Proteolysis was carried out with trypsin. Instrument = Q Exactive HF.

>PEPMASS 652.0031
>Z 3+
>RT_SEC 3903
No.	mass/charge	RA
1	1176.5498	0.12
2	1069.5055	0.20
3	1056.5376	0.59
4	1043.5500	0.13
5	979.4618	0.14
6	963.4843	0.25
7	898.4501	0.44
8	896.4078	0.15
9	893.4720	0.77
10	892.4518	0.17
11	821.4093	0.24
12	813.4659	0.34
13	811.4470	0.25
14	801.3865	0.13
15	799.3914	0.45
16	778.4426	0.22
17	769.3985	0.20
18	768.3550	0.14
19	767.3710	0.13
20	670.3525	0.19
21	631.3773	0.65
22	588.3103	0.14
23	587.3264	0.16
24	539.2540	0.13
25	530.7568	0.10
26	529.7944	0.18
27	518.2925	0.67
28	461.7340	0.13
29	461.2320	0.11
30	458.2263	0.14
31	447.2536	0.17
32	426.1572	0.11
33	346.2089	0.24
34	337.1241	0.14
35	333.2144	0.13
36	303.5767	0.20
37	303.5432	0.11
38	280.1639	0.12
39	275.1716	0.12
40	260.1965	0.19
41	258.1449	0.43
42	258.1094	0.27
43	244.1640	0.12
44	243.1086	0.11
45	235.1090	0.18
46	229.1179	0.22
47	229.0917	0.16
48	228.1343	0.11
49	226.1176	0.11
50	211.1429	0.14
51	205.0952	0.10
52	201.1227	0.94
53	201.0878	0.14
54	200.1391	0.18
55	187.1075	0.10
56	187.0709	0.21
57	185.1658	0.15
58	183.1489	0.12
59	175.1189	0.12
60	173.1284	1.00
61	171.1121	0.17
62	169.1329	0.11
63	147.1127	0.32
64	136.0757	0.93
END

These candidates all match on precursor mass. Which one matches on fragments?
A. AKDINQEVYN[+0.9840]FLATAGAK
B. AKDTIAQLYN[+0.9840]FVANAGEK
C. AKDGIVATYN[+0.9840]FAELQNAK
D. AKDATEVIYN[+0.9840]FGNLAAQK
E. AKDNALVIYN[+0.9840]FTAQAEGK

Answer: A
Matched b and y ions per candidate: 14 for A, 2 for B, 2 for C, 5 for D and 2 for E.

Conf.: secure
Assigned peaks: 147.1127 = y1+; 275.1716 = y3+; 346.2089 = y4+; 447.2536 = y5+; 518.2925 = y6+; 631.3773 = y7+; 778.4426 = y8+; 893.4720 = y9+; 1056.5376 = y10+; 200.1391 = b2+; 670.3525 = b6+; 799.3914 = b7+; 898.4501 = b8+; 1176.5498 = b10+; 201.1227 = y2-NH3+; 258.1449 = y3-NH3+; 228.1343 = int. IN; 229.1179 = int. DI; 243.1086 = int. NQ; 258.1094 = int. QE; 136.0757 = Imm-Y